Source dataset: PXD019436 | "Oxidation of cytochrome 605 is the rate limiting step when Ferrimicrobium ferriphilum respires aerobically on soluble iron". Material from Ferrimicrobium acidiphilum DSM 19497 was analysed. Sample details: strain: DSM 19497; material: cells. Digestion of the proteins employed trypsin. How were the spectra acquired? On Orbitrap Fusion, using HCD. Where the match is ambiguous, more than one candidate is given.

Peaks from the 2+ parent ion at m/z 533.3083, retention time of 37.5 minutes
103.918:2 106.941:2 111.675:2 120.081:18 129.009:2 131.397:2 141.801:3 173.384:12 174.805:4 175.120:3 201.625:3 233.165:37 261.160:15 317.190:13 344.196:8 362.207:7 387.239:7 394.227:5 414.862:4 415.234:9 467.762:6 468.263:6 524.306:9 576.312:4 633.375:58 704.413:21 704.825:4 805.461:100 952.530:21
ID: IFTAPTFLR
Conf.: 99%
Also possible: none
PTMs: none
Elemental formula: C52H80N12O12
Bonds covered: 5 of 8
From protein: acetate--CoA ligase (acsA1, A0A0D8FU52)
Position in protein: 365-373
Species: Ferrimicrobium acidiphilum
Peak labels: 175.120 y1; 633.375 y5; 317.190 y5++; 704.413 y6; 805.461 y7; 952.530 y8; 261.160 b2; 362.207 b3; 394.227 y7-H2O++; 467.762 y8-H2O++; 344.196 b3-H2O; 415.234 b4-H2O; 233.165 a2; 524.306 precursor-H2O++; 120.081 immonium F; 468.263 y8-H2O++ isotope